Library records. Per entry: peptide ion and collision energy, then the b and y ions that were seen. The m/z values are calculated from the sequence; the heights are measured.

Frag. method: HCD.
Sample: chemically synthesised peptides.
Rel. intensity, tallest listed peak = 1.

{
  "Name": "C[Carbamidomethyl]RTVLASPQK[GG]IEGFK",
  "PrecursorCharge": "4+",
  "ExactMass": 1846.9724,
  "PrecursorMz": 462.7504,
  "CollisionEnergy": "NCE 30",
  "mz": [147.11, 259.13, 294.18, 315.67, 317.14, 351.20, 418.19, 418.24, 443.23, 480.25, 482.27, 511.29, 517.26, 530.79, 574.31, 593.33, 609.83, 630.34, 666.37, 701.38, 788.41, 835.47, 963.53, 1060.58],
  "abundance": [0.230, 0.040, 0.040, 0.040, 0.040, 0.150, 0.200, 0.020, 0.080, 0.180, 0.030, 0.070, 0.670, 1.000, 0.240, 0.130, 0.060, 0.230, 0.030, 0.140, 0.090, 0.120, 0.050, 0.080],
  "annotation": ["y_1", "b_4^2+", "y_2", "b_5^2+", "b_2", "y_3", "b_3", "y_6^2+", "b_8^2+", "y_4", "y_7^2+", "y_13^3+", "b_4", "y_8^2+", "y_9^2+", "y_5", "y_10^2+", "b_5", "y_11^2+", "b_6", "b_7", "y_6", "y_7", "y_8"]
}

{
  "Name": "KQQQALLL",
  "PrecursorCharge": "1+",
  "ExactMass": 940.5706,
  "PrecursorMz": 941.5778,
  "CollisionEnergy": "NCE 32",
  "mz": [245.19, 257.16, 385.22, 513.28, 584.32, 685.42, 697.40, 810.48],
  "abundance": [0.040, 0.210, 0.330, 0.200, 0.460, 0.060, 1.000, 0.830],
  "annotation": ["y_2", "b_2", "b_3", "b_4", "b_5", "y_6", "b_6", "b_7"]
}

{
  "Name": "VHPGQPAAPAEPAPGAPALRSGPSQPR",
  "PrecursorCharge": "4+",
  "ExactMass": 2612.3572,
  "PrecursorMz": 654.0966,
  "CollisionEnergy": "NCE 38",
  "mz": [175.12, 237.13, 272.17, 308.66, 344.18, 379.70, 389.22, 391.21, 428.23, 463.75, 464.26, 519.27, 534.80, 583.33, 584.32, 616.32, 618.84, 641.34, 647.35, 687.36, 695.88, 728.37, 731.40, 758.39, 773.39, 779.93, 844.45, 879.97, 926.48, 928.49, 1055.53],
  "abundance": [0.100, 0.140, 0.060, 0.040, 0.040, 0.050, 0.010, 0.030, 0.030, 0.010, 0.160, 0.230, 0.030, 0.290, 0.070, 0.010, 0.080, 0.060, 0.310, 0.190, 1.000, 0.080, 0.200, 0.270, 0.010, 0.810, 0.050, 0.050, 0.050, 0.090, 0.070],
  "annotation": ["y_1", "b_2", "y_2", "b_6^2+", "b_7^2+", "b_8^2+", "y_11^3+", "b_4", "b_9^2+", "b_10^2+", "y_14^3+", "b_5", "y_10^2+", "y_11^2+", "y_5", "b_6", "y_12^2+", "y_6", "y_13^2+", "b_7", "y_14^2+", "y_7", "y_15^2+", "b_8", "b_17^2+", "y_16^2+", "y_17^2+", "y_18^2+", "b_10", "y_19^2+", "b_11"]
}

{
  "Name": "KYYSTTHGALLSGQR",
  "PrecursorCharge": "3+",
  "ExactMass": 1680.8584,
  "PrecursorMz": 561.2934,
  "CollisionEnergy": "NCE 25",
  "mz": [175.12, 292.17, 360.20, 441.21, 447.23, 455.23, 469.72, 469.76, 505.24, 520.29, 560.32, 561.78, 570.81, 614.33, 618.32, 661.84, 673.40, 695.86, 744.36, 744.44, 754.38, 777.39, 801.46, 881.42, 938.52],
  "abundance": [0.030, 0.070, 0.070, 0.180, 0.300, 0.030, 0.160, 0.140, 0.320, 0.030, 0.340, 0.390, 0.040, 0.190, 0.160, 0.050, 0.200, 0.740, 0.060, 0.100, 0.010, 1.000, 0.300, 0.020, 0.030],
  "annotation": ["y_1", "b_2", "y_3", "b_7^2+", "y_4", "b_3", "b_8^2+", "y_9^2+", "b_9^2+", "y_10^2+", "y_5", "b_10^2+", "y_11^2+", "y_12^2+", "b_11^2+", "b_12^2+", "y_6", "y_13^2+", "b_6", "y_7", "b_14^2+", "y_14^2+", "y_8", "b_7", "y_9"]
}

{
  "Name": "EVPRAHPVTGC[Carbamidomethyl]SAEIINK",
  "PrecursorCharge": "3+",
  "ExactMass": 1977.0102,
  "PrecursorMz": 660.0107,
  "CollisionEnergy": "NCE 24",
  "mz": [147.11, 229.12, 261.16, 345.69, 374.24, 394.21, 443.75, 487.32, 494.27, 522.78, 602.80, 644.83, 646.31, 681.83, 687.40, 690.37, 746.35, 774.44, 802.90, 859.44, 875.46, 886.49, 916.46, 934.47, 991.49, 1092.54, 1288.66],
  "abundance": [0.120, 0.080, 0.240, 0.120, 0.080, 0.120, 0.640, 0.080, 0.200, 0.080, 0.160, 1.000, 0.120, 0.080, 0.080, 0.760, 0.400, 0.080, 0.400, 0.200, 0.400, 0.040, 0.160, 0.080, 0.240, 0.600, 0.040],
  "annotation": ["y_1", "b_2", "y_2", "b_6^2+", "y_3", "b_7^2+", "b_8^2+", "y_4", "b_9^2+", "b_10^2+", "b_11^2+", "y_12^2+", "b_12^2+", "b_13^2+", "y_6", "b_6", "b_14^2+", "y_7", "b_15^2+", "b_16^2+", "y_16^2+", "b_8", "b_17^2+", "y_8", "y_9", "y_10", "y_12"]
}

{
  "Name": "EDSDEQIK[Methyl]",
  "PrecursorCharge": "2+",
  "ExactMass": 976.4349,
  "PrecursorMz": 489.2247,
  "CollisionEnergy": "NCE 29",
  "mz": [161.13, 245.08, 274.21, 402.27, 531.31, 646.34, 733.37, 848.40],
  "abundance": [0.950, 0.320, 0.570, 0.450, 1.000, 0.730, 0.990, 0.300],
  "annotation": ["y_1", "b_2", "y_2", "y_3", "y_4", "y_5", "y_6", "y_7"]
}

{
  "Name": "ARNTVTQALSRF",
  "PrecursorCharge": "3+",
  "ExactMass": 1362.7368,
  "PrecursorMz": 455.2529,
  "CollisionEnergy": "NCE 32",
  "mz": [166.09, 222.12, 228.15, 261.66, 271.66, 322.19, 342.19, 386.21, 409.22, 421.73, 443.24, 522.30, 542.30, 593.34, 643.35, 721.40, 771.41, 822.45, 842.45],
  "abundance": [0.130, 0.080, 0.030, 0.020, 0.020, 0.190, 0.060, 0.020, 0.430, 0.020, 0.610, 0.630, 0.480, 1.000, 0.190, 0.360, 0.150, 0.270, 0.090],
  "annotation": ["y_1", "b_4^2+", "b_2", "y_4^2+", "b_5^2+", "y_2", "b_3", "b_7^2+", "y_3", "b_8^2+", "b_4", "y_4", "b_5", "y_5", "b_6", "y_6", "b_7", "y_7", "b_8"]
}

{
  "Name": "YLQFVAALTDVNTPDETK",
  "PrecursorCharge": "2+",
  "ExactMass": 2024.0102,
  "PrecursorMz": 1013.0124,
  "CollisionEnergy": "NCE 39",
  "mz": [147.11, 248.16, 277.15, 377.20, 405.21, 492.23, 552.28, 589.28, 690.33, 804.37, 903.44, 1018.47, 1119.52, 1232.60, 1303.64, 1374.67, 1473.74],
  "abundance": [0.070, 0.150, 0.330, 0.150, 0.450, 0.110, 0.100, 1.000, 0.210, 0.140, 0.090, 0.050, 0.070, 0.040, 0.040, 0.030, 0.010],
  "annotation": ["y_1", "y_2", "b_2", "y_3", "b_3", "y_4", "b_4", "y_5", "y_6", "y_7", "y_8", "y_9", "y_10", "y_11", "y_12", "y_13", "y_14"]
}

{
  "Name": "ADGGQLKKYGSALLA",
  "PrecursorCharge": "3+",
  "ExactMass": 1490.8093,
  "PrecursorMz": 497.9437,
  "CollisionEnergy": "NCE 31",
  "mz": [187.07, 203.14, 244.09, 301.11, 429.17, 542.26, 553.29, 588.80, 645.35, 653.38, 701.89, 710.89, 798.45, 961.51, 1105.56],
  "abundance": [0.510, 0.820, 0.140, 0.100, 0.260, 0.170, 0.120, 0.420, 1.000, 0.390, 0.180, 0.200, 0.130, 0.100, 0.060],
  "annotation": ["b_2", "y_2", "b_3", "b_4", "b_5", "b_6", "b_11^2+", "b_12^2+", "b_13^2+", "y_13^2+", "b_14^2+", "y_14^2+", "b_8", "b_9", "b_11"]
}